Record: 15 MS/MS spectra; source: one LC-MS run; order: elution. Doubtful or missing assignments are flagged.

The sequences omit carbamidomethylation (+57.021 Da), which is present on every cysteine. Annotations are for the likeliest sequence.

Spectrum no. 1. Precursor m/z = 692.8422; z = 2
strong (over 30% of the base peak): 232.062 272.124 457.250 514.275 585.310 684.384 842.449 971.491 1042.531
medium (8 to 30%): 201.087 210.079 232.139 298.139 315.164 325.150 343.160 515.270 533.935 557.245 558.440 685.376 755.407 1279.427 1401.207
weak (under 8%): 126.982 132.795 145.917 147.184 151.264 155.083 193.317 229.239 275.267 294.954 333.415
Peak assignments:
| m/z | ion |
|---|---|
| 232.139 | y2 +GR |
| 457.250 | y4 +PQ |
| 514.275 | y5 +G |
| 585.310 | y6 +A |
| 684.384 | y7 +V |
| 755.407 | y8 +A |
| 842.449 | y9 +S |
| 971.491 | y10 +E |
| 1042.531 | y11 +A |
| 343.160 | b3 +(+43.01)-EAV |
| 325.150 | b3-18 |
| 315.164 | a3 |
| 155.083 | int(GP) |
| 201.087 | int(AE) |
Top candidate: (+43.01)-EAVAESAVAGPQGR - favoured; else (+43.01)-EAAVESAVAGPQGR - outside chance
These differ by one swap of neighbours.
Precursor neutral mass: 1383.670 Da

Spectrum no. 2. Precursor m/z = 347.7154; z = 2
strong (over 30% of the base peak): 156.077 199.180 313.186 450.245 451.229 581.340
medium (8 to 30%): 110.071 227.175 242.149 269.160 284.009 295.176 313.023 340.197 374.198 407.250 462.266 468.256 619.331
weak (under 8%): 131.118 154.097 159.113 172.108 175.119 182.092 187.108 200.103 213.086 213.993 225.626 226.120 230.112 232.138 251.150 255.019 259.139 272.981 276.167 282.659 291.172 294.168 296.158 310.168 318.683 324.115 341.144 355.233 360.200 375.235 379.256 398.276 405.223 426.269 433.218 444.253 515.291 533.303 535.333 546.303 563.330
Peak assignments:
| m/z | ion |
|---|---|
| 156.077 | y1 +H |
| 269.160 | y2 +L |
| 340.197 | y3 +A |
| 468.256 | y4 +Q |
| 581.340 | y5 +L |
| 291.172 | y5^2+ |
| 227.175 | b2 +IL |
| 355.233 | b3 +Q |
| 426.269 | b4 +A |
| 251.150 | y2-18 |
| 450.245 | y4-18 |
| 451.229 | y4-17 |
| 226.120 | y4-17^2+ |
| 282.659 | y5-17^2+ |
| 199.180 | a2 |
| 398.276 | a4 |
| 172.108 | int(QA-28) |
| 200.103 | int(QA) |
| 242.149 | int(LQ) |
| 313.186 | int(LQA) |
| 110.071 | imm(H) |
Top candidate: ILQALH - uncertain; else LLQALH - uncertain
The sequence fits with Ile and with Leu.
Precursor neutral mass: 693.416 Da

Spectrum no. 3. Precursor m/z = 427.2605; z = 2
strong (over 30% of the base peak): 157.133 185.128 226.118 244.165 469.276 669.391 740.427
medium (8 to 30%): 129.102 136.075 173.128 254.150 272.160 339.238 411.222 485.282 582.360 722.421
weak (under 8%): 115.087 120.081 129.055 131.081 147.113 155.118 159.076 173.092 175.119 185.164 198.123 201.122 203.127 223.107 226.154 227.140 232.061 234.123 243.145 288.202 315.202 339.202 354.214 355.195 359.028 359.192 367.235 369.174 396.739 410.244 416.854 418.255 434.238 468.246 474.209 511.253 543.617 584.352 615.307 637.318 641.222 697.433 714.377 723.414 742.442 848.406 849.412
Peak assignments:
| m/z | ion |
|---|---|
| 147.113 | y1 +K |
| 244.165 | y2 +P |
| 469.276 | y4 +PQ |
| 582.360 | y5 +L |
| 669.391 | y6 +S |
| 740.427 | y7 +A |
| 185.128 | b2 +LA |
| 272.160 | b3 +S |
| 129.102 | y1-18 |
| 226.154 | y2-18 |
| 227.140 | y2-17 |
| 354.214 | y3-18 |
| 355.195 | y3-17 |
| 722.421 | y7-18 |
| 254.150 | b3-18 |
| 367.235 | b4-18 |
| 157.133 | a2 |
| 418.255 | precursor-18^2+ |
| 131.081 | int(AS-28) |
| 159.076 | int(AS) |
| 173.128 | int(SL-28) |
| 198.123 | int(PQ-28) |
| 201.122 | int(SL) |
| 226.118 | int(PQ) |
| 339.202 | int(LPQ) |
Top candidate: LASLPQPK - secure
Intensity explained: 77%
Protein match: Sedoheptulokinase (SHPK, Q9UHJ6)
Precursor neutral mass: 852.506 Da

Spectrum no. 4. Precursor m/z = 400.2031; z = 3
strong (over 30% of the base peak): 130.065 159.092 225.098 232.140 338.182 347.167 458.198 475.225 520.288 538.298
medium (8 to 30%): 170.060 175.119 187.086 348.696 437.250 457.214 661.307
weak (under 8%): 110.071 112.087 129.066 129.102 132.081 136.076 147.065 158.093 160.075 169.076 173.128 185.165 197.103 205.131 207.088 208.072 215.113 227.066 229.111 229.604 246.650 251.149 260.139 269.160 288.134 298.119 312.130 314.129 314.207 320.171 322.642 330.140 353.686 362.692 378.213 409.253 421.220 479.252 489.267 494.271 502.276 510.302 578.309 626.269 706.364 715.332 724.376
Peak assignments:
| m/z | ion |
|---|---|
| 175.119 | y1 +R |
| 232.140 | y2 +G |
| 347.167 | y3 +D |
| 475.225 | y4 +Q |
| 661.307 | y5 +W |
| 225.098 | b2 +SH |
| 338.182 | b3 +L |
| 437.250 | b4 +V |
| 538.298 | b5 +T |
| 724.376 | b6 +W |
| 362.692 | b6^2+ |
| 158.093 | y1-17 |
| 215.113 | y2-17 |
| 330.140 | y3-17 |
| 457.214 | y4-18 |
| 458.198 | y4-17 |
| 229.111 | y4-18^2+ |
| 229.604 | y4-17^2+ |
| 322.642 | y5-17^2+ |
| 207.088 | b2-18 |
| 320.171 | b3-18 |
| 520.288 | b5-18 |
| 706.364 | b6-18 |
| 353.686 | b6-18^2+ |
| 197.103 | a2 |
| 409.253 | a4 |
| 510.302 | a5 |
| 251.149 | int(HL) |
| 260.139 | int(TW-28) |
| 288.134 | int(TW) |
| 314.207 | int(LVT) |
| 110.071 | imm(H) |
| 112.087 | imm(R-17) |
| 159.092 | imm(W) |
Top candidate: SHLVTWQDGR - secure
Intensity explained: 81%
Protein match: Sedoheptulokinase (SHPK, Q9UHJ6)
Precursor neutral mass: 1197.587 Da

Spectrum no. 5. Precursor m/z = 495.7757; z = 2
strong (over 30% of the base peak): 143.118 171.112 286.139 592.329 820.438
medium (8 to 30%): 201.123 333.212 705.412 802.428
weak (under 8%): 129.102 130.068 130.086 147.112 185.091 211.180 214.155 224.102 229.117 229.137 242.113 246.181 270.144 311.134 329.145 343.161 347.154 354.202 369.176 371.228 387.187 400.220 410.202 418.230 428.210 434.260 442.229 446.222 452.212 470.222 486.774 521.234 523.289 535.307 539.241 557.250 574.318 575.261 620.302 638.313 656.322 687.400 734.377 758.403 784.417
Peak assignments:
| m/z | ion |
|---|---|
| 147.112 | y1 +K |
| 246.181 | y2 +V |
| 333.212 | y3 +S |
| 434.260 | y4 +T |
| 535.307 | y5 +T |
| 592.329 | y6 +G |
| 705.412 | y7 +L |
| 820.438 | y8 +D |
| 171.112 | b2 +GI |
| 286.139 | b3 +D |
| 129.102 | y1-18 |
| 130.086 | y1-17 |
| 574.318 | y6-18 |
| 687.400 | y7-18 |
| 802.428 | y8-18 |
| 143.118 | a2 |
| 486.774 | precursor-18^2+ |
| 201.123 | int(ID-28) |
| 229.117 | int(ID) |
| 347.154 | int(GTTS) |
| 387.187 | int(DLGT) |
Top candidate: GIDLGTTSVK - secure
Intensity explained: 86%
Protein match: Sedoheptulokinase (SHPK, Q9UHJ6)
Precursor neutral mass: 989.537 Da

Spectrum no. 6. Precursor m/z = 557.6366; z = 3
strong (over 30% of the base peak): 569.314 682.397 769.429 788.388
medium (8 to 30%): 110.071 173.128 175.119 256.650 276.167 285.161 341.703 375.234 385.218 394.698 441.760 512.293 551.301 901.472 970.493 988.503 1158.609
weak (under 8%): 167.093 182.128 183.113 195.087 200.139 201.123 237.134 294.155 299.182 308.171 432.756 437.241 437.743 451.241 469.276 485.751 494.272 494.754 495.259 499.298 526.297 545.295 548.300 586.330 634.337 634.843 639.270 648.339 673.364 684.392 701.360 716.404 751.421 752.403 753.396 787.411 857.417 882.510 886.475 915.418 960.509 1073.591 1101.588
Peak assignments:
| m/z | ion |
|---|---|
| 175.119 | y1 +R |
| 276.167 | y2 +T |
| 375.234 | y3 +V |
| 512.293 | y4 +H |
| 256.650 | y4^2+ |
| 569.314 | y5 +G |
| 285.161 | y5^2+ |
| 682.397 | y6 +L |
| 341.703 | y6^2+ |
| 769.429 | y7 +S |
| 385.218 | y7^2+ |
| 882.510 | y8 +L |
| 441.760 | y8^2+ |
| 551.301 | y5-18 |
| 751.421 | y7-18 |
| 752.403 | y7-17 |
| 432.756 | y8-18^2+ |
| 167.093 | int(GH-28) |
| 173.128 | int(IS-28) |
| 183.113 | int(IS-18) |
| 195.087 | int(GH) |
| 201.123 | int(IS) |
| 237.134 | int(HV) |
| 294.155 | int(GHV) |
| 308.171 | int(LGH) |
| 110.071 | imm(H) |
Top candidate: (+42.01)-TRISSSDLSLGHVTR - probable
Intensity explained: 56%
Protein match: Sedoheptulokinase (SHPK, Q9UHJ6)
Precursor neutral mass: 1669.888 Da

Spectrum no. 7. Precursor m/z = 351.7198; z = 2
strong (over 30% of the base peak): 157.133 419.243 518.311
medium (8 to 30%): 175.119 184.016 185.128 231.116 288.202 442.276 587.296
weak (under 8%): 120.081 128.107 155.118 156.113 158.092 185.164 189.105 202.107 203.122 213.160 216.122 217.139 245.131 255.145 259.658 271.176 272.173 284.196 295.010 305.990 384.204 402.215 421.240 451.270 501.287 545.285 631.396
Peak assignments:
| m/z | ion |
|---|---|
| 175.119 | y1 +R |
| 272.173 | y2 +P |
| 419.243 | y3 +F |
| 518.311 | y4 +V |
| 259.658 | y4^2+ |
| 631.396 | y5 +L |
| 185.128 | b2 +AL |
| 284.196 | b3 +V |
| 158.092 | y1-17 |
| 255.145 | y2-17 |
| 402.215 | y3-17 |
| 501.287 | y4-17 |
| 157.133 | a2 |
| 185.164 | int(LV-28) |
| 213.160 | int(LV) |
| 245.131 | int(FP) |
| 120.081 | imm(F) |
Top candidate: ALVFPR - probable
Intensity explained: 77%
Precursor neutral mass: 701.425 Da

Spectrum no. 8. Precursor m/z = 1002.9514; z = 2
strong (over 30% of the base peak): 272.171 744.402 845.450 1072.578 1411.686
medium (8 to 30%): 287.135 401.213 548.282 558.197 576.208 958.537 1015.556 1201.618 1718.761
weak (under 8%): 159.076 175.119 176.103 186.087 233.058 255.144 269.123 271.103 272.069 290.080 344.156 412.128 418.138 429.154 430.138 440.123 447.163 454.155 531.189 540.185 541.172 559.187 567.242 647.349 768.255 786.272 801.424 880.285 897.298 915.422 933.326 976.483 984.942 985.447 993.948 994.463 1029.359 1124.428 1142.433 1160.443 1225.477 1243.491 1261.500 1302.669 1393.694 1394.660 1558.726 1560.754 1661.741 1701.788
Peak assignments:
| m/z | ion |
|---|---|
| 175.119 | y1 +R |
| 272.171 | y2 +P |
| 401.213 | y3 +E |
| 548.282 | y4 +F |
| 647.349 | y5 +V |
| 744.402 | y6 +P |
| 845.450 | y7 +T |
| 958.537 | y8 +I |
| 1015.556 | y9 +G |
| 1072.578 | y10 +G |
| 1201.618 | y11 +E |
| 1302.669 | y12 +T |
| 255.144 | y2-17 |
| 993.948 | precursor-18^2+ |
| 272.069 | int(CE-18) |
| 290.080 | int(CE) |
Top candidate: (+42.01)-QGCEWTEGGITPVFEPR - probable
Intensity explained: 58%
Protein match: Sedoheptulokinase (SHPK, Q9UHJ6)
Precursor neutral mass: 2003.888 Da

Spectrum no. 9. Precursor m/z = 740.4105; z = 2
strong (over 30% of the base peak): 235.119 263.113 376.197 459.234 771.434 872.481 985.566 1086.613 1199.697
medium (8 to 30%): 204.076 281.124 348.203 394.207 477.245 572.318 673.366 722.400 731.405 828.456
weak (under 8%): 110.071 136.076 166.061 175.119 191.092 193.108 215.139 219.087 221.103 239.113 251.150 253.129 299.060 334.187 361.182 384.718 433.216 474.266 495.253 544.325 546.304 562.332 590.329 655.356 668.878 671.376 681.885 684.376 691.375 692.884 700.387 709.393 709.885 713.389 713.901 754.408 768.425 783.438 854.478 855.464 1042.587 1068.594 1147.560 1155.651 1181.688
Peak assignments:
| m/z | ion |
|---|---|
| 175.119 | y1 +R |
| 361.182 | y3 +GE |
| 474.266 | y4 +L |
| 771.434 | y7 +PTV |
| 872.481 | y8 +T |
| 985.566 | y9 +I |
| 1086.613 | y10 +T |
| 1199.697 | y11 +L |
| 668.878 | y12^2+ +H |
| 281.124 | b2 +(+42.01)-TH |
| 394.207 | b3 +L |
| 495.253 | b4 +T |
| 709.393 | b6 +IT |
| 754.408 | y7-17 |
| 854.478 | y8-18 |
| 1068.594 | y10-18 |
| 1181.688 | y11-18 |
| 263.113 | b2-18 |
| 376.197 | b3-18 |
| 477.245 | b4-18 |
| 590.329 | b5-18 |
| 691.375 | b6-18 |
| 253.129 | a2 |
| 731.405 | precursor-18^2+ |
| 215.139 | int(LT) |
| 251.150 | int(HL) |
| 110.071 | imm(H) |
Top candidate: (+42.01)-THLTITPTVLGER - secure
Intensity explained: 71%
Protein match: Sedoheptulokinase (SHPK, Q9UHJ6)
Precursor neutral mass: 1478.806 Da

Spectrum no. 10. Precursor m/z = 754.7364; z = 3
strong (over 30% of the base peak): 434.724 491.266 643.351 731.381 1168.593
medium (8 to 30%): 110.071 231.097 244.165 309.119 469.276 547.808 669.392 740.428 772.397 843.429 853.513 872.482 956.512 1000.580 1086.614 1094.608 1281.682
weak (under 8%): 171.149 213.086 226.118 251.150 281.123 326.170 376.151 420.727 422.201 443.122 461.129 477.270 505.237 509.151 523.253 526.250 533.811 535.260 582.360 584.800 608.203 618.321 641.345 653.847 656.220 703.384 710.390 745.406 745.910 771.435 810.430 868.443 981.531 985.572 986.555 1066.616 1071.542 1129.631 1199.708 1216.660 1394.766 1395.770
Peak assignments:
| m/z | ion |
|---|---|
| 643.351 | y7 |
| 772.397 | y8 +E |
| 843.429 | y9 +A |
| 956.512 | y10 +I |
| 1071.542 | y11 +D |
| 1168.593 | y12 +P |
| 584.800 | y12^2+ |
| 1281.682 | y13 +L |
| 641.345 | y13^2+ |
| 1394.766 | y14 +L |
| 535.260 | b5 |
| 731.381 | b7 +PV |
| 868.443 | b8 +H |
| 434.724 | b8^2+ |
| 981.531 | b9 +L |
| 491.266 | b9^2+ |
| 1094.608 | b10 +L |
| 547.808 | b10^2+ |
| 653.847 | b12^2+ +PD |
| 710.390 | b13^2+ +I |
| 745.910 | b14^2+ +A |
| 810.430 | b15^2+ +E |
| 703.384 | a7 |
| 1066.616 | a10 |
| 213.086 | int(PD) |
| 251.150 | int(HL) |
| 326.170 | int(LPD) |
| 526.250 | int(PDIAE) |
| 110.071 | imm(H) |
| 1395.770 | y14 13C |
Top candidate: RSSGFPVHLLPDIAEPGSVAGR - probable
Intensity explained: 67%
Protein match: Sedoheptulokinase (SHPK, Q9UHJ6)
Precursor neutral mass: 2261.187 Da

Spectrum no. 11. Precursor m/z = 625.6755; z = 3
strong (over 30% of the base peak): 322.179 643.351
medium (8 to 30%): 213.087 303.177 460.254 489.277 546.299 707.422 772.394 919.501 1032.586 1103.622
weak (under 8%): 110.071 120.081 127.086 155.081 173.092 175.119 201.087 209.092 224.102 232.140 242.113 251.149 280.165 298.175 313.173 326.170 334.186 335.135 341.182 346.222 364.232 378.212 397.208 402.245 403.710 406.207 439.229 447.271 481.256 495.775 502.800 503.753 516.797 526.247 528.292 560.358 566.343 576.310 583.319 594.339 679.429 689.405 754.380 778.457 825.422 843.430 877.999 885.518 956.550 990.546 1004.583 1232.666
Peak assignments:
| m/z | ion |
|---|---|
| 175.119 | y1 +R |
| 232.140 | y2 +G |
| 303.177 | y3 +A |
| 402.245 | y4 +V |
| 489.277 | y5 +S |
| 546.299 | y6 +G |
| 643.351 | y7 +P |
| 322.179 | y7^2+ |
| 772.394 | y8 +E |
| 843.430 | y9 +A |
| 481.256 | b4 |
| 594.339 | b5 +L |
| 707.422 | b6 +L |
| 919.501 | b8 +PD |
| 460.254 | b8^2+ |
| 1032.586 | b9 +I |
| 516.797 | b9^2+ |
| 1103.622 | b10 +A |
| 1232.666 | b11 +E |
| 528.292 | y6-18 |
| 313.173 | y7-18^2+ |
| 754.380 | y8-18 |
| 825.422 | y9-18 |
| 566.343 | a5 |
| 679.429 | a6 |
| 127.086 | int(PG-28) |
| 155.081 | int(PG) |
| 173.092 | int(AE-28) |
| 201.087 | int(AE) |
| 213.087 | int(PD) |
| 224.102 | int(PGS-18) |
| 242.113 | int(PGS) |
| 251.149 | int(HL) |
| 326.170 | int(LPD) |
| 334.186 | int(PVH) |
| 341.182 | int(PGSV) |
| 364.232 | int(HLL) |
| 397.208 | int(PDIA) |
| 447.271 | int(PVHL) |
| 526.247 | int(PDIAE) |
| 560.358 | int(PVHLL) |
| 110.071 | imm(H) |
| 120.081 | imm(F) |
Top candidate: FPVHLLPDIAEPGSVAGR - secure
Intensity explained: 91%
Protein match: Sedoheptulokinase (SHPK, Q9UHJ6)
Precursor neutral mass: 1874.005 Da

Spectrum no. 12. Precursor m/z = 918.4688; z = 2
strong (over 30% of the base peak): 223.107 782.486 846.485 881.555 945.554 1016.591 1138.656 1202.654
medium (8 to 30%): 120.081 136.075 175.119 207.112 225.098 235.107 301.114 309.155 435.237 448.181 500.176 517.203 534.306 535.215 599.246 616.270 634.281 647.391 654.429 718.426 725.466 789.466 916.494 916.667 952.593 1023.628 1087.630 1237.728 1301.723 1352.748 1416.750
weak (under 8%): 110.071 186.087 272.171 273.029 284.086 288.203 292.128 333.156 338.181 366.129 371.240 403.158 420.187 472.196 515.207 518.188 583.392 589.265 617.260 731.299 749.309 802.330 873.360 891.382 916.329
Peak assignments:
| m/z | ion |
|---|---|
| 175.119 | y1 +R |
| 288.203 | y2 +L |
| 435.237 | y3 +M(+15.99) |
| 534.306 | y4 +V |
| 647.391 | y5 +L |
| 718.426 | y6 +A |
| 789.466 | y7 +A |
| 846.485 | y8 +G |
| 945.554 | y9 +V |
| 1016.591 | y10 +A |
| 1087.630 | y11 +A |
| 1202.654 | y12 +D |
| 1301.723 | y13 +V |
| 1416.750 | y14 +D |
| 235.107 | b2 +SF |
| 292.128 | b3 +G |
| 420.187 | b4 +Q |
| 535.215 | b5 +D |
| 634.281 | b6 +V |
| 749.309 | b7 +D |
| 891.382 | b9 +AA |
| 371.240 | y3-64 |
| 583.392 | y5-64 |
| 654.429 | y6-64 |
| 725.466 | y7-64 |
| 782.486 | y8-64 |
| 881.555 | y9-64 |
| 952.593 | y10-64 |
| 1023.628 | y11-64 |
| 1138.656 | y12-64 |
| 1237.728 | y13-64 |
| 1352.748 | y14-64 |
| 403.158 | b4-17 |
| 517.203 | b5-18 |
| 518.188 | b5-17 |
| 616.270 | b6-18 |
| 617.260 | b6-17 |
| 731.299 | b7-18 |
| 802.330 | b8-18 |
| 207.112 | a2 |
| 186.087 | int(GQ) |
| 301.114 | int(GQD) |
| 333.156 | int(FGQ) |
| 448.181 | int(FGQD) |
| 120.081 | imm(F) |
Top candidate: SFGQDVDAAVGAALVM(+15.99)LR - secure
Intensity explained: 82%
Protein match: Sedoheptulokinase (SHPK, Q9UHJ6)
Precursor neutral mass: 1834.923 Da

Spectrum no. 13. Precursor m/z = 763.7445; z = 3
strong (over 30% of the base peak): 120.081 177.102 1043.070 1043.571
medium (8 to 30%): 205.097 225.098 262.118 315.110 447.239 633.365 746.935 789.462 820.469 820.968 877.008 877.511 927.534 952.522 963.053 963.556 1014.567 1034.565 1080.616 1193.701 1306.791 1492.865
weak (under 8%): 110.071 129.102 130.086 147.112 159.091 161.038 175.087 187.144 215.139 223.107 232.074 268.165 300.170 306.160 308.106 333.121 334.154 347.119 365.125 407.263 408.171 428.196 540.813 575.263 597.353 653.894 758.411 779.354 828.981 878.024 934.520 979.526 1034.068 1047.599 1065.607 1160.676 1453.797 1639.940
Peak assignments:
| m/z | ion |
|---|---|
| 147.112 | y1 +K |
| 407.263 | y3 +FL |
| 633.365 | y5 +PE |
| 789.462 | y6 +R |
| 952.522 | y7 +Y |
| 1080.616 | y8 +K |
| 540.813 | y8^2+ |
| 1193.701 | y9 +L |
| 597.353 | y9^2+ |
| 1306.791 | y10 +L |
| 653.894 | y10^2+ |
| 1492.865 | y11 +W |
| 746.935 | y11^2+ |
| 1639.940 | y12 +F |
| 820.469 | y12^2+ |
| 877.008 | y13^2+ +I |
| 927.534 | y14^2+ +T |
| 963.053 | y15^2+ +A |
| 1043.070 | y16^2+ +C |
| 205.097 | b2 +FG |
| 365.125 | b3 +C |
| 129.102 | y1-18 |
| 130.086 | y1-17 |
| 934.520 | y7-18 |
| 1034.068 | y16-18^2+ |
| 1034.565 | y16-17^2+ |
| 347.119 | b3-18 |
| 779.354 | b7-18 |
| 177.102 | a2 |
| 187.144 | int(TI-28) |
| 215.139 | int(TI) |
| 232.074 | int(CA) |
| 300.170 | int(WL) |
| 306.160 | int(FW-28) |
| 315.110 | int(CAT-18) |
| 333.121 | int(CAT) |
| 334.154 | int(FW) |
| 447.239 | int(IFW) |
| 120.081 | imm(F) |
| 159.091 | imm(W) |
| 820.968 | y12^2+ 13C |
| 877.511 | y13^2+ 13C |
| 963.556 | y15^2+ 13C |
| 1043.571 | y16^2+ 13C |
Top candidate: FGCATIFWLLKYRPEFLK - secure
Intensity explained: 87%
Protein match: Sedoheptulokinase (SHPK, Q9UHJ6)
Precursor neutral mass: 2288.212 Da

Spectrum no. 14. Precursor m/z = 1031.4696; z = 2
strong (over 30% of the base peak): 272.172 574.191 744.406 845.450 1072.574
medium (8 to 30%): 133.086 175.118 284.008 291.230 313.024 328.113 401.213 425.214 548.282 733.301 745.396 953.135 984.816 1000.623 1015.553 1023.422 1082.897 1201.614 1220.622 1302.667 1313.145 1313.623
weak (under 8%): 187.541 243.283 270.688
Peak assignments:
| m/z | ion |
|---|---|
| 175.118 | y1 +R |
| 272.172 | y2 +P |
| 401.213 | y3 +E |
| 548.282 | y4 +F |
| 744.406 | y6 +PV |
| 845.450 | y7 +T |
| 1015.553 | y9 +GI |
| 1072.574 | y10 +G |
| 1201.614 | y11 +E |
| 1302.667 | y12 +T |
| 574.191 | b5 |
Top candidate: (+42.01)-GQGCEWTEGGITPVFEPR - secure
Intensity explained: 65%
Protein match: Sedoheptulokinase (SHPK, Q9UHJ6)
Precursor neutral mass: 2060.925 Da

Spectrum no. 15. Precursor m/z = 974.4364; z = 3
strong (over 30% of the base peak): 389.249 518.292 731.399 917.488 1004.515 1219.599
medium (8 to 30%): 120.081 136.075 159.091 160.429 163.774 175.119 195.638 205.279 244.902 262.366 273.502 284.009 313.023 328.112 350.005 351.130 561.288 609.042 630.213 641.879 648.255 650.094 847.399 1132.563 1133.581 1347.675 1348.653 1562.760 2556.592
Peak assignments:
| m/z | ion |
|---|---|
| 175.119 | y1 +R |
| 389.249 | y3 +TL |
| 518.292 | y4 +E |
| 731.399 | y6 +NV |
| 917.488 | y7 +W |
| 1004.515 | y8 +S |
| 1132.563 | y9 +Q |
| 1219.599 | y10 +S |
| 1347.675 | y11 +Q |
| 1562.760 | y13 +NT |
| 630.213 | b6-17 |
| 120.081 | imm(F) |
| 136.075 | imm(Y) |
| 159.091 | imm(W) |
Top candidate: MSDQNAASWGYFNTQSQSWNVETLR as its M+1 isotope - probable
Intensity explained: 67%
Protein match: Sedoheptulokinase (SHPK, Q9UHJ6)
Precursor neutral mass: 2920.287 Da (M+1 peak)

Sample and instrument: Taxonomy: Homo sapiens. Fragmentation: HCD.